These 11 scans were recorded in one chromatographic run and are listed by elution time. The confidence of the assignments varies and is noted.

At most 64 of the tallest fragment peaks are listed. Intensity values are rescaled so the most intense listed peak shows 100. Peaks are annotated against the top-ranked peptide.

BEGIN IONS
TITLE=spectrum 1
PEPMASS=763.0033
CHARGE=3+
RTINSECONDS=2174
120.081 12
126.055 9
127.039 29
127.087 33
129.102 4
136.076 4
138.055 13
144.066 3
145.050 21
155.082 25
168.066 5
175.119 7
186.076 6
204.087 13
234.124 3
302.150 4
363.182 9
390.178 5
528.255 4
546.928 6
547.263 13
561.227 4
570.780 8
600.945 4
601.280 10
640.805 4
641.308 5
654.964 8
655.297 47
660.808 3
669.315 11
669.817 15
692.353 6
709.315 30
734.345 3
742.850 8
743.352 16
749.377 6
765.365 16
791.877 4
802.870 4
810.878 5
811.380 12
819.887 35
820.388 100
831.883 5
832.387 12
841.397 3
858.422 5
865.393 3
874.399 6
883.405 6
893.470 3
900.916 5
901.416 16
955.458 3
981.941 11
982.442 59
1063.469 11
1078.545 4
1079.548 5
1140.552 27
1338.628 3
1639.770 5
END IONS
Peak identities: -
Sequences that fit: not identified

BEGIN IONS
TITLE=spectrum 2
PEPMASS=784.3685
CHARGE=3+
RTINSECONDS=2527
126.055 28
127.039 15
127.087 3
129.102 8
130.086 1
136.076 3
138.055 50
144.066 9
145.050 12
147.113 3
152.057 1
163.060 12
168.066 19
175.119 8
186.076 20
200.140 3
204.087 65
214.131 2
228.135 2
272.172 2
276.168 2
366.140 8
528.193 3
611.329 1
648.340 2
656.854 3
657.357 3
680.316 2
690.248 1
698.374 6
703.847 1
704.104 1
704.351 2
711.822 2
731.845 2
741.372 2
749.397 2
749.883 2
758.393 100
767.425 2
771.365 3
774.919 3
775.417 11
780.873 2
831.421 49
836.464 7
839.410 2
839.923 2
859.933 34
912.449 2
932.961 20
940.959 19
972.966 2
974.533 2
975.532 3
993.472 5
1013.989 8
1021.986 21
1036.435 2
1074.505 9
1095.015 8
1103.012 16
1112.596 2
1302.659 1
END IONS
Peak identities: -
Sequences that fit: unidentified

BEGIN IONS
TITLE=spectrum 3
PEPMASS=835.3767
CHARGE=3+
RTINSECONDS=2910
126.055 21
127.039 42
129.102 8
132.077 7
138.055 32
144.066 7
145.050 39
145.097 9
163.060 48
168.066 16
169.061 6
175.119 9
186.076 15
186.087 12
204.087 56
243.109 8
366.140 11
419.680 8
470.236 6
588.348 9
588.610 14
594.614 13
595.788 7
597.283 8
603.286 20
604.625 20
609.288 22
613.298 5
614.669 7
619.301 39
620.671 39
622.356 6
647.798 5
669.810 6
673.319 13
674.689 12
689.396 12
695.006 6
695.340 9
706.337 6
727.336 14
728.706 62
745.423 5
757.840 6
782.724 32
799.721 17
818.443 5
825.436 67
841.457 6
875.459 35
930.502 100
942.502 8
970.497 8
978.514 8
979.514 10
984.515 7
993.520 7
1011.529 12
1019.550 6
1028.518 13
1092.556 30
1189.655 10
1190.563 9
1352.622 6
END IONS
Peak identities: 175.119 y(1) +R, 706.337 y(6), 1352.622 y(11), 727.336 y(12)^2 +T, 129.102 a(2)
Sequences that fit:
1) GVSC[Carbamidomethyl]RPHPC[Carbamidomethyl]TKEC[Carbamidomethyl]QTDSSLER: 60%
2) other: 40%

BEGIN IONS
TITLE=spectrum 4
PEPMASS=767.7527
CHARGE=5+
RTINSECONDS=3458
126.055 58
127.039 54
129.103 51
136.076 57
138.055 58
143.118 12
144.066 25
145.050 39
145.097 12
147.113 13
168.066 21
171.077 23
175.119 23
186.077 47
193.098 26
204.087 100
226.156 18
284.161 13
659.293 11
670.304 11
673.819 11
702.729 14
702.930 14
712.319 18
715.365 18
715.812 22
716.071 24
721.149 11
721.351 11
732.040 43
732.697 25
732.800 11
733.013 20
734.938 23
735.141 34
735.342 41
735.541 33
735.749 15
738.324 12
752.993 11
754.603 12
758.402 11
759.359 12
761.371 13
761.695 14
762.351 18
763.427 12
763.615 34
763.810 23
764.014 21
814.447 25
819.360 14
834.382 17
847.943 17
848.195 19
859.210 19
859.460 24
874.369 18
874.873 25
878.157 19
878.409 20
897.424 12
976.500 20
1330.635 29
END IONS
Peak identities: -
Sequences that fit: unidentified

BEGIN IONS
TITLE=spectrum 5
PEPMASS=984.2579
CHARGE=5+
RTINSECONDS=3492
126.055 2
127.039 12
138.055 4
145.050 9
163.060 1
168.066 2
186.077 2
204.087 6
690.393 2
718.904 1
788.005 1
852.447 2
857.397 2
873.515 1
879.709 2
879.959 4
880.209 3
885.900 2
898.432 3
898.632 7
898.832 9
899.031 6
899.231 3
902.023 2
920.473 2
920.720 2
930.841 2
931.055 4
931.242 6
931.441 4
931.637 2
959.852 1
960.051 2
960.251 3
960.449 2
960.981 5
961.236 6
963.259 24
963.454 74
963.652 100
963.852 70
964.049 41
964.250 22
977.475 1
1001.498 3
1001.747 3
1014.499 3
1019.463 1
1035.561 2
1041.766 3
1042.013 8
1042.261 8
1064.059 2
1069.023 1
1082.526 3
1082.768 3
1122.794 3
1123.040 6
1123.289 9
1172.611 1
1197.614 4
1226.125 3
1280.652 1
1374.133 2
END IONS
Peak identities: -
Sequences that fit: unidentified

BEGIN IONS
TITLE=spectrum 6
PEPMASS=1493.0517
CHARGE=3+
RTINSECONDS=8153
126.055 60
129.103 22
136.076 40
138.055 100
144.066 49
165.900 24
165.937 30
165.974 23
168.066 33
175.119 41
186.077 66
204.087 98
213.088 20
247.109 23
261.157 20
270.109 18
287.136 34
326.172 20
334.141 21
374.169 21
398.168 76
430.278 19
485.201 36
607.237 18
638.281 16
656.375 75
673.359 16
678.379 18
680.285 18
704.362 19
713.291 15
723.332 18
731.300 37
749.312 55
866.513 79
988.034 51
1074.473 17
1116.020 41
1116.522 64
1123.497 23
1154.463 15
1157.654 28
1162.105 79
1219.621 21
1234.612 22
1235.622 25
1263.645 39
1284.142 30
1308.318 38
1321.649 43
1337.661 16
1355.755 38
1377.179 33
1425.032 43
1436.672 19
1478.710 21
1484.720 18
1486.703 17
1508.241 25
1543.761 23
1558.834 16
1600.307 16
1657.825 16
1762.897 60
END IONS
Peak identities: -
Sequences that fit: no peptide assigned

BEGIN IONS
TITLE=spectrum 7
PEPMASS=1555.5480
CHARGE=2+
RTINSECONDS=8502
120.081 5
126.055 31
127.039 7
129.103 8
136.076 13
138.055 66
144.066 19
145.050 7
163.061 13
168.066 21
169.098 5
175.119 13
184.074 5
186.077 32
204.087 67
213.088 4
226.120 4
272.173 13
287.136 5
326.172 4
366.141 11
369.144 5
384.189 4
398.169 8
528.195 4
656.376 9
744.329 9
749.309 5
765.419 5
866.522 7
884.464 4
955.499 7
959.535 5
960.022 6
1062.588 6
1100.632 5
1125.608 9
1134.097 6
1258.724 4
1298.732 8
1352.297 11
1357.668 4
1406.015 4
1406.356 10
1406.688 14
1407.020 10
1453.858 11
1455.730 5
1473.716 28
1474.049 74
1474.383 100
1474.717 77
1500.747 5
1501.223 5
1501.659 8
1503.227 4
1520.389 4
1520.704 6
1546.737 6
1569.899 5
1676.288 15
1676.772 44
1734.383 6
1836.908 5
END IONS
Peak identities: -
Sequences that fit: unknown

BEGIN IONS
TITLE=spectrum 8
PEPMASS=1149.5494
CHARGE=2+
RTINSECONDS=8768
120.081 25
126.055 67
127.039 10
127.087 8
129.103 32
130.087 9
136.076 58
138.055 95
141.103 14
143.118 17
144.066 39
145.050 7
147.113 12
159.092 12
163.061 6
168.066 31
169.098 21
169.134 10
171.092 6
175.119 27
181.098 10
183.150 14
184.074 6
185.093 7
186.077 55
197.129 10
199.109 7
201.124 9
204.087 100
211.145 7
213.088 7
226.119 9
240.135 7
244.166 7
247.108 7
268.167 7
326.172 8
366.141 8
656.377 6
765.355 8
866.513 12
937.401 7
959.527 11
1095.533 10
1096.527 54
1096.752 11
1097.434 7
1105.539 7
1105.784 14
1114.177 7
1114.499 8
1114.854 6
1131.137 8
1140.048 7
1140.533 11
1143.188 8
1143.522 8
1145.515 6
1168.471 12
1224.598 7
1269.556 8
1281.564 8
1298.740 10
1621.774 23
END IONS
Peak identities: -
Sequences that fit: no peptide assigned

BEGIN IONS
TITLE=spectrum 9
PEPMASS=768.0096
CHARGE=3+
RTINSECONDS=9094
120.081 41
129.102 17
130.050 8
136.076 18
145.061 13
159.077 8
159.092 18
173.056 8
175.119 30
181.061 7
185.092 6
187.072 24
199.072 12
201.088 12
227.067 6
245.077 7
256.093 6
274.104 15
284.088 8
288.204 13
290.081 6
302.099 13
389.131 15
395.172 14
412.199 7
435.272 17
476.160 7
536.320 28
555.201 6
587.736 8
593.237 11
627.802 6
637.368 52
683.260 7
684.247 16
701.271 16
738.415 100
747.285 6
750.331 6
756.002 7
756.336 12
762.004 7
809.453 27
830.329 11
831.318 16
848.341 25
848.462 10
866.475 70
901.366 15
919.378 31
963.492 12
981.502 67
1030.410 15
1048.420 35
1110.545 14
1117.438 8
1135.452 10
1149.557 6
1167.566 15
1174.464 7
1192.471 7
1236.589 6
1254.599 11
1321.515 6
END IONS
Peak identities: -
Sequences that fit: not identified

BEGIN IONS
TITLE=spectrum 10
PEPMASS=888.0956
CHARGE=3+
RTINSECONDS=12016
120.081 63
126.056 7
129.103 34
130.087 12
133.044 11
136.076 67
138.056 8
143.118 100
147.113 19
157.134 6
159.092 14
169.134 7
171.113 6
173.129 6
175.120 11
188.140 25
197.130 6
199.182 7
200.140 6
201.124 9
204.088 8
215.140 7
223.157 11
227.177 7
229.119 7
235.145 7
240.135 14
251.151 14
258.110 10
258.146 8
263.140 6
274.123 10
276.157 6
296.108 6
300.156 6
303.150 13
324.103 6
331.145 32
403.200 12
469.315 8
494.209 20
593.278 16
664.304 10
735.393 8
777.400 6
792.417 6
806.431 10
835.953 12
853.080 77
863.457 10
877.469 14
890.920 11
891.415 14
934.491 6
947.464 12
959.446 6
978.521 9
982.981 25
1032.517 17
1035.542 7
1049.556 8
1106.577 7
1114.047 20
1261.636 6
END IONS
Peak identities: -
Sequences that fit: not identified

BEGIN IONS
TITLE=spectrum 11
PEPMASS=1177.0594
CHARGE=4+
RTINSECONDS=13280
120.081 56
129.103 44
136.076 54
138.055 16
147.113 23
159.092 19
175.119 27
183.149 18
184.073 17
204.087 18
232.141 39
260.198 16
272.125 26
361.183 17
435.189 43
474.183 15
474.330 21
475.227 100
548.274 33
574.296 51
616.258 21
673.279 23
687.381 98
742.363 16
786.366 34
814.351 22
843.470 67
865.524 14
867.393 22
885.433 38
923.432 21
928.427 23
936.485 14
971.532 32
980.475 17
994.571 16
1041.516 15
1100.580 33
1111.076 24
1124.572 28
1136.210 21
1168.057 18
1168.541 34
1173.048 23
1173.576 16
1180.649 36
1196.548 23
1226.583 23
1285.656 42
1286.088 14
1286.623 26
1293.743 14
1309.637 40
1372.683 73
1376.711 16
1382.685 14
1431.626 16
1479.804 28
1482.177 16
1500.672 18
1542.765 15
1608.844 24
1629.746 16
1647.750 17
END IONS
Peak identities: -
Sequences that fit: not identified

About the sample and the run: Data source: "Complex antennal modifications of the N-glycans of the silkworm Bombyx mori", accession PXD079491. The origin of the sample is Bombyx mori. Sample details: extract: HILIC glycopeptide enrichment, trypsin in-solution digest. The digestion used trypsin. Instrument: Q Exactive HF, HCD.